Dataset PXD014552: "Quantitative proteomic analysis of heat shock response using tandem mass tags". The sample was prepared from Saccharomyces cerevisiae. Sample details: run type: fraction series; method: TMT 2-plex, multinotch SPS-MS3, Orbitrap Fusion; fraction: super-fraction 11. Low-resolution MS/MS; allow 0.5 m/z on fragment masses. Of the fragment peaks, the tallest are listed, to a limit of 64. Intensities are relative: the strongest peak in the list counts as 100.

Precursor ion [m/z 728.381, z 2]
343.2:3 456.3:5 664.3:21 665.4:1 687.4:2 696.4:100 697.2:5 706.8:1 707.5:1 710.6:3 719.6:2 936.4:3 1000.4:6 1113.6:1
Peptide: none found
Measured neutral mass: 1454.747 Da